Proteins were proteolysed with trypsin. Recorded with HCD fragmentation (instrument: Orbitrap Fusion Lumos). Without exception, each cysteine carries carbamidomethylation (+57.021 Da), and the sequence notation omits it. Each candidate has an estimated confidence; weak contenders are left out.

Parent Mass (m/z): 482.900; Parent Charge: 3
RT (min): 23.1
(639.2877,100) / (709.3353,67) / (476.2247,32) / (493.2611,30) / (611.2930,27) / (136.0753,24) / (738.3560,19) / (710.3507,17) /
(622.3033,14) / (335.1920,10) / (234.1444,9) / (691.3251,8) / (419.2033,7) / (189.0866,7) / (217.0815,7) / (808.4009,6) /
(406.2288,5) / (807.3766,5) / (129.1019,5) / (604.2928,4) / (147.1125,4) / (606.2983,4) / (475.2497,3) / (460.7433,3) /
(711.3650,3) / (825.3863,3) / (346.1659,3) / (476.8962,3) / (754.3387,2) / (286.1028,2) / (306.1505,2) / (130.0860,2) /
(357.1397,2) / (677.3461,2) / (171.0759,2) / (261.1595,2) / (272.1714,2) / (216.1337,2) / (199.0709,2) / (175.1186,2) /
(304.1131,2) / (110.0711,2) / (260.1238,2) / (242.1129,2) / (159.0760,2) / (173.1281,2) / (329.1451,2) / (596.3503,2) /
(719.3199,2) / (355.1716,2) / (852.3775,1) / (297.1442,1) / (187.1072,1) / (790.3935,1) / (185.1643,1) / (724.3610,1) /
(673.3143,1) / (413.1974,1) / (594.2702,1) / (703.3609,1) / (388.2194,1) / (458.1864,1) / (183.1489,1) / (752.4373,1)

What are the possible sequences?
RFDGYVSESATSK, 99%

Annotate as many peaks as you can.
639.29 → b5
709.34 → y7
476.22 → b4
493.26 → y5
611.29 → a5
136.08 → imm(Y)
738.36 → b6
622.30 → y6
335.19 → y3
234.14 → y2
691.33 → y7-18
419.20 → b3
189.09 → internal TS
217.08 → internal SE
808.40 → y8
406.23 → y4
807.38 → b7-18
129.10 → y1-18
604.29 → y6-18
147.11 → y1
475.25 → y5-18
825.39 → b7
346.17 → y7-18^2
476.90 → parent-18^3
286.10 → internal SES-18
130.09 → y1-17
171.08 → internal TS-18
216.13 → y2-18
199.07 → internal SE-18
304.11 → internal SES
260.12 → internal SAT
242.11 → internal SAT-18
159.08 → internal SA
355.17 → y7^2
187.11 → internal VS
790.39 → y8-18
413.20 → b7^2
388.22 → y4-18